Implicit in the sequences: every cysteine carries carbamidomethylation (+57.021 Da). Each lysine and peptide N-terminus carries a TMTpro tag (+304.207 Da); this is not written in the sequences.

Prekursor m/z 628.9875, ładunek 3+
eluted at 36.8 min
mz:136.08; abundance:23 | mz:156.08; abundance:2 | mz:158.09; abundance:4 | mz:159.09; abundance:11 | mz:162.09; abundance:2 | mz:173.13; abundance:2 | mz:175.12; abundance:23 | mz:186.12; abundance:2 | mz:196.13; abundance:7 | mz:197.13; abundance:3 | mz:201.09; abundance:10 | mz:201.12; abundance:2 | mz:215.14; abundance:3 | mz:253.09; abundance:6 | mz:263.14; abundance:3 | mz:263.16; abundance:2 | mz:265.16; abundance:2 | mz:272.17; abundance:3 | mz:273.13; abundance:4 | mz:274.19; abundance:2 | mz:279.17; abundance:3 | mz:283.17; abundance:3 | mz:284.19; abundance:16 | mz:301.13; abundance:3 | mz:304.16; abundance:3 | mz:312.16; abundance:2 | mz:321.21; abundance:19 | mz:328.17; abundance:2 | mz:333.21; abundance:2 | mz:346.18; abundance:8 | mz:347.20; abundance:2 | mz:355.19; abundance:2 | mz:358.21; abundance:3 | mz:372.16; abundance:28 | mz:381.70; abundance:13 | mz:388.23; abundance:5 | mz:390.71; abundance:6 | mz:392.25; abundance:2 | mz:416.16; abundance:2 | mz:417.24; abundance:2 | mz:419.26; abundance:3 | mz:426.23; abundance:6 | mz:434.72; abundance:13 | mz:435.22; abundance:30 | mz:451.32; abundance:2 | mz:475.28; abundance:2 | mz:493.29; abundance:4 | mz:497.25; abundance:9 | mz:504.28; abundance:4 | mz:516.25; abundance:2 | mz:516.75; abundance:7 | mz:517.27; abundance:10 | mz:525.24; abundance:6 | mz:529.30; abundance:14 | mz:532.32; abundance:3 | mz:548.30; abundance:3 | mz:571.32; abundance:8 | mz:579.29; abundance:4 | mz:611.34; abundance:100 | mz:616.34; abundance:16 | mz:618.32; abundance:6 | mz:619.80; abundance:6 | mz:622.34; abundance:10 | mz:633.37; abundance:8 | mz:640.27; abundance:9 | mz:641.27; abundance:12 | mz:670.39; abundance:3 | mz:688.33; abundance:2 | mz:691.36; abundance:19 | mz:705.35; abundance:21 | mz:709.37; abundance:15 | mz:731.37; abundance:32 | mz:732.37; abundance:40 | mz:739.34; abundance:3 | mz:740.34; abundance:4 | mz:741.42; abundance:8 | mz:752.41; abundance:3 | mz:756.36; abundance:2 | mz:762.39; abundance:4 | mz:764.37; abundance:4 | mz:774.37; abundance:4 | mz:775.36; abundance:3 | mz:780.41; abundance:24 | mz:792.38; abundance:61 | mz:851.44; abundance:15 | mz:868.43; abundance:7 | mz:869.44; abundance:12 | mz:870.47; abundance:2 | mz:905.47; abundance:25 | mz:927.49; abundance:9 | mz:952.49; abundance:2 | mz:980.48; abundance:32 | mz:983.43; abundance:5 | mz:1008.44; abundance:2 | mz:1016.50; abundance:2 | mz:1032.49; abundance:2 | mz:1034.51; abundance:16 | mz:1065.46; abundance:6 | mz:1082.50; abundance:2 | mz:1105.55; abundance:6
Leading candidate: STESAAEISSNSLER
Assignment confidence: 99%
Modified residues: only the fixed ones | Elemental formula: C70[13C]7H130N20[15N]2O32 | Calculated mass: 1883.9397 Da | Precursor mass error: +0.5 ppm | Backbone bonds with an ion: 14 of 14 | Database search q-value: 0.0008 | Source protein: E3 ubiquitin-protein ligase UBR4 (Ubr4, A2AN08) | Residues: 1321-1335 | Organism: Mus musculus | Specificity: one end was not made by the enzyme | Residues the ladder does not order: none
Fragment ions: 792.38 -> y(7), 980.48 -> b(7), 905.47 -> y(8), 780.41 -> b(5), 175.12 -> y(1), 705.35 -> y(6), 691.36 -> b(4)-H2O, 1034.51 -> y(9), 851.44 -> b(6), 709.37 -> b(4), 622.34 -> b(3), 618.32 -> y(5), 1105.55 -> y(10), 158.09 -> y(1)-NH3, 762.39 -> b(5)-H2O, 504.28 -> y(4), 493.29 -> b(2), 774.37 -> y(7)-H2O, 775.36 -> y(7)-NH3, 752.41 -> a(5), 304.16 -> y(2), 1016.50 -> y(9)-H2O, 417.24 -> y(3), 952.49 -> a(7), 688.33 -> y(6)-NH3, 392.25 -> b(1), 475.28 -> b(2)-H2O

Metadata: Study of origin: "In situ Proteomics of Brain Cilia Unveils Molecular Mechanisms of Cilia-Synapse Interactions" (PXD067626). The biological material was derived from Mus musculus. Cleaved with trypsin. Peptides were fragmented with HCD.